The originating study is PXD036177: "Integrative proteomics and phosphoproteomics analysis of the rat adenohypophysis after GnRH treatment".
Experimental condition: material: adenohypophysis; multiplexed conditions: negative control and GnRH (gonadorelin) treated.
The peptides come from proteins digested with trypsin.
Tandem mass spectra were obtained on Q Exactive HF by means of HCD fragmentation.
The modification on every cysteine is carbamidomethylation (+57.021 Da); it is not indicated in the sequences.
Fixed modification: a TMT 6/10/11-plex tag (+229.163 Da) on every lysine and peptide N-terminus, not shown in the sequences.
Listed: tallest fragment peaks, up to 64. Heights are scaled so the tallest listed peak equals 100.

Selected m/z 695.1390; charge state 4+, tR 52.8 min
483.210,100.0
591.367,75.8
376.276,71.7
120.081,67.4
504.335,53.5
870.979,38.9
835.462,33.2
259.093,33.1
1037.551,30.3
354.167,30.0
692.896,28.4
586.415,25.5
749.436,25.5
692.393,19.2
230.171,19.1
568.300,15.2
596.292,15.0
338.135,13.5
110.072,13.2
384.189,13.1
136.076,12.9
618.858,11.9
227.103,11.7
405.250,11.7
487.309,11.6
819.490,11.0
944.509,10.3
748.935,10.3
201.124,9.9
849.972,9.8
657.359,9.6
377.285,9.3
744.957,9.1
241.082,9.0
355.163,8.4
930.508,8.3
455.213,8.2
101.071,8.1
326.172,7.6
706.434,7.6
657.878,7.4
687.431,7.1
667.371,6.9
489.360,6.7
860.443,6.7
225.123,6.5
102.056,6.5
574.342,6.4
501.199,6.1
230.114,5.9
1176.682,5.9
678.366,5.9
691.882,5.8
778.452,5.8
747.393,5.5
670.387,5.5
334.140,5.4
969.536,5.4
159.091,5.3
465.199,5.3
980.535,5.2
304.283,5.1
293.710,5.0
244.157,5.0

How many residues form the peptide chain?
It contains 21 residues.

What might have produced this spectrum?
LYSLLQTQHALGDAFADLSQK, 99%

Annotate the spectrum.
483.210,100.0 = n/a
591.367,75.8 = y3
376.276,71.7 = y1
120.081,67.4 = immonium F
504.335,53.5 = y2
870.979,38.9 = b14^2+
835.462,33.2 = b13^2+
259.093,33.1 = n/a
1037.551,30.3 = b17^2+
354.167,30.0 = n/a
692.896,28.4 = b10^2+
586.415,25.5 = n/a
749.436,25.5 = b11^2+
692.393,19.2 = n/a
230.171,19.1 = whole tag
568.300,15.2 = n/a
596.292,15.0 = n/a
338.135,13.5 = n/a
110.072,13.2 = immonium H
384.189,13.1 = n/a
136.076,12.9 = immonium Y
618.858,11.9 = n/a
227.103,11.7 = n/a
405.250,11.7 = n/a
487.309,11.6 = y2-NH3
819.490,11.0 = n/a
944.509,10.3 = b15^2+
748.935,10.3 = n/a
201.124,9.9 = int SL
849.972,9.8 = n/a
657.359,9.6 = n/a
377.285,9.3 = n/a
744.957,9.1 = n/a
241.082,9.0 = n/a
355.163,8.4 = n/a
930.508,8.3 = n/a
455.213,8.2 = n/a
101.071,8.1 = immonium Q
326.172,7.6 = n/a
706.434,7.6 = b4
657.878,7.4 = n/a
687.431,7.1 = y4-NH3
667.371,6.9 = n/a
489.360,6.7 = n/a
860.443,6.7 = n/a
225.123,6.5 = n/a
102.056,6.5 = n/a
574.342,6.4 = y3-NH3
501.199,6.1 = n/a
230.114,5.9 = int QT
1176.682,5.9 = b8
678.366,5.9 = n/a
691.882,5.8 = n/a
778.452,5.8 = n/a
747.393,5.5 = n/a
670.387,5.5 = n/a
334.140,5.4 = int DAF
969.536,5.4 = n/a
159.091,5.3 = n/a
465.199,5.3 = n/a
980.535,5.2 = n/a
304.283,5.1 = n/a
293.710,5.0 = n/a
244.157,5.0 = y2-NH3^2+

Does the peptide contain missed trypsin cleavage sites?
None.